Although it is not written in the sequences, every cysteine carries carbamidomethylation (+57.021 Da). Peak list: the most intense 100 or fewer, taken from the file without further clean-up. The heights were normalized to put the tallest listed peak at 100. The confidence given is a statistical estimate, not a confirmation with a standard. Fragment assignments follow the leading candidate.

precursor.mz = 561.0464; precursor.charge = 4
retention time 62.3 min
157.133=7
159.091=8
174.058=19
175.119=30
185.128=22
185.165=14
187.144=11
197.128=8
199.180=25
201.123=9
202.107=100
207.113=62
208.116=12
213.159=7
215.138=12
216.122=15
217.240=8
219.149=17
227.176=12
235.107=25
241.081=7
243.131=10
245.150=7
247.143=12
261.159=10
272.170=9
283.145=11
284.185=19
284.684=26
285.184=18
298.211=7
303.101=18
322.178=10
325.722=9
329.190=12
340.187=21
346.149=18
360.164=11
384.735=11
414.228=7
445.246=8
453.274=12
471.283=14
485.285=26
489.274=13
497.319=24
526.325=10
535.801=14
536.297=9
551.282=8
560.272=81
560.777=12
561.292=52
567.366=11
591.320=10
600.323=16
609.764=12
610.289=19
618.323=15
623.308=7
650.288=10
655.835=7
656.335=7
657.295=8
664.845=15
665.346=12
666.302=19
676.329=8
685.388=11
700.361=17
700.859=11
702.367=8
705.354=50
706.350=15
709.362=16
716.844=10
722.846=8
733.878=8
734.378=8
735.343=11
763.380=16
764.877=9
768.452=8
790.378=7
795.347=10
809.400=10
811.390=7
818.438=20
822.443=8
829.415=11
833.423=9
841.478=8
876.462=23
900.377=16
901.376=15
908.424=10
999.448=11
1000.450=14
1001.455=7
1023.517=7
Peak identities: y1 +R = 175.12 | y2 +P = 272.17 | y4 +PK = 497.32 | y7 +ESK = 841.48 | y8 2+ +Q = 485.29 | y9 2+ +T = 535.80 | y10 2+ +E = 600.32 | y11 2+ +E = 664.85 | y12 2+ +A = 700.36 | y13 2+ +E = 764.88 | y14 2+ +E = 829.42 | b4 = 471.28 | y10-H2O 2+ = 591.32 | y11-H2O 2+ = 655.84 | y11-NH3 2+ = 656.34 | b3-H2O = 340.19 | b4-H2O = 453.27 | y11 2+ isotope = 665.35 | y12 2+ isotope = 700.86
Peptide: [+42.0106]-LTTIIEEAEETQESKPKPR, 50%; another sequence or form, 50%
Precursor neutral mass: 2240.156 Da

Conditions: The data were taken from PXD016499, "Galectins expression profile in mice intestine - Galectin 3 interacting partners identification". Origin (species): Mus musculus. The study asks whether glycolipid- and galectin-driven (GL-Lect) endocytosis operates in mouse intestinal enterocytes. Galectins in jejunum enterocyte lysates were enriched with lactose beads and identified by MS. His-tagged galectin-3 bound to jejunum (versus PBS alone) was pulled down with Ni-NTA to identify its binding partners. Sample conditions: strain: C57BL/6; material: jejunum enterocytes. Protein digestion was performed with trypsin. For these spectra the fragmentation method was HCD.